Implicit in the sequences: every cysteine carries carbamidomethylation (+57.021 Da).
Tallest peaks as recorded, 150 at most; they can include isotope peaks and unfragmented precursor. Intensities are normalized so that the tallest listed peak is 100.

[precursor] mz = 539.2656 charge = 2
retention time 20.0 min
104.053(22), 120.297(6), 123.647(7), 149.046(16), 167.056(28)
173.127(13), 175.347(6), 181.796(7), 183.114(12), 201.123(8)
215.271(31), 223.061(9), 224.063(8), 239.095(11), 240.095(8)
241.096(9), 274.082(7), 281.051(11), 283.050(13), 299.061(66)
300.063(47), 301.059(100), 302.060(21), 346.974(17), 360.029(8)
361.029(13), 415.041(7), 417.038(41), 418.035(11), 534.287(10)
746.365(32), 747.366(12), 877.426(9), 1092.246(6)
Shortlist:
#1 VTMPDSNSVK (confidence 90%)
PTMs: none; Elemental formula: C44H76N12O17S; Calculated mass: 1076.5172 Da; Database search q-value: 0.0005; Protein match: 2,3,4,5-tetrahydropyridine-2,6-dicarboxylate N-succinyltransferase (dapD, P9WP21); Precursor neutral mass: 1076.517 Da; Order not fixed by the main ion series: V1-T2, P4-D5, S6-K10
Assigned peaks:
* 534.29 = y5
* 746.37 = y7
* 201.12 = b2
* 183.11 = b2-H2O
* 173.13 = a2
* 104.05 = imm M
* 747.37 = y7 isotope

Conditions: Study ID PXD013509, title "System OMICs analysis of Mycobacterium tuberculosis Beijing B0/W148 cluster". Species: Mycobacterium tuberculosis. Experimental condition: material: cells; medium: Middlebrook 7H9 with OADC; extract: whole-cell lysate, in-gel trypsin digest. The digest was prepared with trypsin. The instrument used was Q Exactive.